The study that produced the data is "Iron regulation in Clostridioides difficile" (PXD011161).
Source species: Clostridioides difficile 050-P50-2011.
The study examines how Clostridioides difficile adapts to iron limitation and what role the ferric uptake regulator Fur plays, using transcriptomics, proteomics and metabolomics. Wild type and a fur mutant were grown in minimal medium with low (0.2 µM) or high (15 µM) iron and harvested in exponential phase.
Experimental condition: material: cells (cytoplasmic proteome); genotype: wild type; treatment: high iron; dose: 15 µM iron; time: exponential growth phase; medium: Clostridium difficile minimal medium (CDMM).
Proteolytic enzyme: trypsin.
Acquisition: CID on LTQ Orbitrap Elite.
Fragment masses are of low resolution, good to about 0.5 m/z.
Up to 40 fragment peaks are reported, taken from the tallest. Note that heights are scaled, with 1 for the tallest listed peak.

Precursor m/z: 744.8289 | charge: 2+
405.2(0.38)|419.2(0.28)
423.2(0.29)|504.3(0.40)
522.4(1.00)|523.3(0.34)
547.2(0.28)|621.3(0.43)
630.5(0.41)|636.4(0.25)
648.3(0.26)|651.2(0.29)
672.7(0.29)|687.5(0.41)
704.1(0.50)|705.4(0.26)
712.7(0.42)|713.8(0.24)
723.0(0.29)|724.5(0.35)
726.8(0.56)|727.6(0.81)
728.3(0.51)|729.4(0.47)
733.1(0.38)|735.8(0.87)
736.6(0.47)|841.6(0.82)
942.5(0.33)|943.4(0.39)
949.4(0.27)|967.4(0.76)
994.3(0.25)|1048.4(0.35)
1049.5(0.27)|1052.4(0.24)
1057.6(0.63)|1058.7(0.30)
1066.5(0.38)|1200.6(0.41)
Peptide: SGGSE(+14.02)DTGYVVEM(+15.99)K
Probability correct: 90%
Also possible: none
Modifications: methylation on E5 and oxidation on M13
Molecular formula: C61H97N15O26S
Monoisotopic mass: 1487.6450 Da
Error: -1.2 ppm
Explained intensity: 45%
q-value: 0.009
Protein match: Precursor of the S-layer proteins (slpA, Q183M8)
Protein positions: 180-193
Measured neutral mass: 1487.643 Da
Explained peaks: y4 522.4 | p-18^2+ 735.8 | y7 841.6 | b10 967.4 | y9 1057.6 | y5 621.3 | y10 1200.6 | b11 1066.5 | y4 isotope 523.3 | y8 942.5 | y9 isotope 1058.7 | y3 423.2 | b6 547.2 | b10-18 949.4 | b8 705.4 | b7 648.3